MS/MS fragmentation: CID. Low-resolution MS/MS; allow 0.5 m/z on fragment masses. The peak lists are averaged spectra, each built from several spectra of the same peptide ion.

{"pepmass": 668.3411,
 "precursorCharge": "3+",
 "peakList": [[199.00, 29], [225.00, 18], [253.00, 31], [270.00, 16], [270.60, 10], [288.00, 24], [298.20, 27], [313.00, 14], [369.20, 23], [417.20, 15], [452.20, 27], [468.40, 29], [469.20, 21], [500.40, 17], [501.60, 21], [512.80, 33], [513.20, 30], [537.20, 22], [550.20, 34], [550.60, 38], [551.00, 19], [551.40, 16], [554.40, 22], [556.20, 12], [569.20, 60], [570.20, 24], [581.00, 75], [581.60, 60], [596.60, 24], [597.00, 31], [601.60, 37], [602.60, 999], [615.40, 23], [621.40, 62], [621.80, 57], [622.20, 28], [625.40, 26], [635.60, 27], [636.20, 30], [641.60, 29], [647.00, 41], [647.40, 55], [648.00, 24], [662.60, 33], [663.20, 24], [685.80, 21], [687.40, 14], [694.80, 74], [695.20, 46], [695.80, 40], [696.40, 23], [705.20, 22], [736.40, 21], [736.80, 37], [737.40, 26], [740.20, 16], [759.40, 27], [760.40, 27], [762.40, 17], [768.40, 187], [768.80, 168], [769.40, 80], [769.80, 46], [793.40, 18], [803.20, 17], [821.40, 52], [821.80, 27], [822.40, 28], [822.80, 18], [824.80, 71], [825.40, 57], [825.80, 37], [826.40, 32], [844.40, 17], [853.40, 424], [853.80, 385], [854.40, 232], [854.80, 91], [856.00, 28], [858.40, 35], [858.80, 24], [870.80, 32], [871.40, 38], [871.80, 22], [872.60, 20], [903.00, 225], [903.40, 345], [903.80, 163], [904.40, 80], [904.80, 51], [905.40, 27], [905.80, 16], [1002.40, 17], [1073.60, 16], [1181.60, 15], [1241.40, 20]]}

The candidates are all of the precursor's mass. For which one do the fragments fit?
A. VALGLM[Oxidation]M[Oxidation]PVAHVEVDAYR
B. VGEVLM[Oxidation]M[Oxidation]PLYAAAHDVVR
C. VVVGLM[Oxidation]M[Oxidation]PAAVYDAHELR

C (VVVGLM[Oxidation]M[Oxidation]PAAVYDAHELR).

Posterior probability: 99%
Peak annotations: 199.00 = b2, 298.20 = b3, 468.40 = b5, 554.40 = y4, 602.60 = y16+++, 615.40 = b6, 621.40 = y11++, 625.40 = y5, 694.80 = y12++, 768.40 = y13++, 853.40 = y15++, 858.40 = b16++, 903.00 = y16++, 903.40 = y7